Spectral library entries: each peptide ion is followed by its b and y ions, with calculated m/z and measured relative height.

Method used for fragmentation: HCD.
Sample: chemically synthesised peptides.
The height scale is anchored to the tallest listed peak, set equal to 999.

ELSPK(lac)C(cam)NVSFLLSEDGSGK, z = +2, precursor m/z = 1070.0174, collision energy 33
147.1128 : 98 <y1>
204.1343 : 201 <y2>
243.1339 : 187 <b2>
291.1663 : 130 <y3>
330.1660 : 18 <b3>
348.1878 : 626 <y4>
463.2147 : 424 <y5>
592.2573 : 293 <y6>
617.7922 : 15 <b10++>
627.3348 : 23 <b5>
679.2893 : 999 <y7>
787.3655 : 54 <b6>
792.3734 : 609 <y8>
905.4575 : 712 <y9>
924.9379 : 27 <b16++>
1052.5259 : 314 <y10>
1139.5579 : 981 <y11>
1238.6263 : 201 <y12>
1352.6692 : 269 <y13>

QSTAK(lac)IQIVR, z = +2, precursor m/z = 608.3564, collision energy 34
175.1190 : 382 <y1>
216.0979 : 144 <b2>
274.1874 : 196 <y2>
317.1456 : 42 <b3>
387.2714 : 214 <y3>
388.1827 : 109 <b4>
414.7687 : 67 <y6++>
450.2873 : 22 <y7++>
515.3300 : 668 <y4>
628.4141 : 999 <y5>
828.5302 : 606 <y6>
899.5673 : 481 <y7>
1000.6149 : 678 <y8>
1087.6470 : 208 <y9>

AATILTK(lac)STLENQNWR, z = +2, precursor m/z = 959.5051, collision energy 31
143.0815 : 70 <b2>
175.1190 : 200 <y1>
244.1292 : 441 <b3>
357.2133 : 256 <b4>
361.1983 : 124 <y2>
470.2973 : 61 <b5>
475.2412 : 131 <y3>
571.3450 : 45 <b6>
601.3373 : 2 <b11++>
603.2997 : 99 <y4>
674.3362 : 19 <y10++>
717.3427 : 240 <y5>
722.3881 : 9 <b13++>
724.8600 : 5 <y11++>
771.4611 : 23 <b7>
779.4096 : 6 <b14++>
846.3853 : 322 <y6>
858.4931 : 11 <b8>
959.4694 : 999 <y7>
1060.5171 : 239 <y8>
1147.5491 : 636 <y9>
1201.6675 : 2 <b11>
1347.6652 : 269 <y10>
1443.7689 : 2 <b13>
1448.7129 : 427 <y11>
1557.8119 : 3 <b14>
1561.7969 : 198 <y12>
1674.8810 : 8 <y13>
1743.8912 : 2 <b15>
1775.9286 : 2 <y14>

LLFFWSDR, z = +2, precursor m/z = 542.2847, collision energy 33
175.1190 : 206 <y1>
227.1754 : 341 <b2>
290.1459 : 15 <y2>
355.6665 : 15 <y5++>
374.2438 : 43 <b3>
377.1779 : 129 <y3>
563.2573 : 481 <y4>
710.3256 : 491 <y5>
857.3940 : 999 <y6>
970.4781 : 145 <y7>

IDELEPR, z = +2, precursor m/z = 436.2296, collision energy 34
175.1190 : 155 <y1>
229.1183 : 203 <b2>
272.1717 : 850 <y2>
358.1609 : 102 <b3>
401.2143 : 78 <y3>
514.2984 : 278 <y4>
643.3409 : 595 <y5>
758.3679 : 999 <y6>

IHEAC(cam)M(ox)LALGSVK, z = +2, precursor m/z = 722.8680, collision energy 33
147.1128 : 321 <y1>
246.1812 : 148 <y2>
251.1503 : 999 <b2>
380.1928 : 397 <b3>
390.2347 : 210 <y4>
503.3188 : 204 <y5>
574.3559 : 220 <y6>

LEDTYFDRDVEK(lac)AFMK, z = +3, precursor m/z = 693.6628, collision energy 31
147.1128 : 408 <y1>
243.1339 : 486 <b2>
278.1533 : 225 <y2>
358.1609 : 131 <b3>
425.2217 : 148 <y3>
496.2588 : 116 <y4>
520.2601 : 25 <y8++>
598.3106 : 82 <y9++>
655.8241 : 46 <y10++>
692.3068 : 8 <b11++>
696.3749 : 19 <y5>
729.3583 : 186 <y11++>
810.8900 : 214 <y12++>
825.4175 : 8 <y6>
861.4138 : 297 <y13++>
884.3672 : 13 <b7>
918.9273 : 999 <y14++>
924.4859 : 12 <y7>
966.9379 : 12 <b15++>
983.4485 : 412 <y15++>
1457.7094 : 14 <y11>
1620.7727 : 4 <y12>

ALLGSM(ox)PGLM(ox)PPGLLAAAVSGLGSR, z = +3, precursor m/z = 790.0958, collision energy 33
175.1190 : 122 <y1>
185.1284 : 239 <b2>
262.1510 : 63 <y2>
298.2125 : 66 <b3>
319.1725 : 130 <y3>
355.2340 : 36 <b4>
432.2565 : 68 <y4>
442.2660 : 63 <b5>
489.2780 : 499 <y5>
576.3100 : 771 <y6>
589.3014 : 258 <b6>
634.8697 : 73 <y14++>
675.3784 : 582 <y7>
683.3961 : 929 <y15++>
743.3756 : 61 <b8>
746.4155 : 714 <y8>
817.4526 : 846 <y9>
841.9666 : 35 <y18++>
856.4597 : 195 <b9>
888.4897 : 999 <y10>
890.4929 : 136 <y19++>
1001.5738 : 544 <y11>
1003.4951 : 689 <b10>
1100.5479 : 36 <b11>
1114.6578 : 63 <y12>
1171.6793 : 126 <y13>
1254.6221 : 99 <b13>
1268.7321 : 195 <y14>
1365.7849 : 369 <y15>
1367.7062 : 81 <b14>

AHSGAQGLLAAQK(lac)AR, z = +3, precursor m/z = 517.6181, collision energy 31
105.0553 : 98 <b2++>
175.1190 : 999 <y1>
209.1033 : 22 <b2>
296.1353 : 7 <b3>
305.1406 : 86 <b7++>
323.1876 : 40 <y5++>
353.1568 : 7 <b4>
358.7061 : 32 <y6++>
361.6826 : 84 <b8++>
415.2481 : 5 <y7++>
424.1939 : 45 <b5>
446.2722 : 105 <y3>
453.7432 : 29 <b10++>
552.2525 : 34 <b6>
574.3307 : 234 <y4>
609.2739 : 276 <b7>
645.3679 : 349 <y5>
653.3491 : 18 <b13++>
716.4050 : 368 <y6>
722.3580 : 287 <b8>
829.4890 : 166 <y7>
835.4421 : 98 <b9>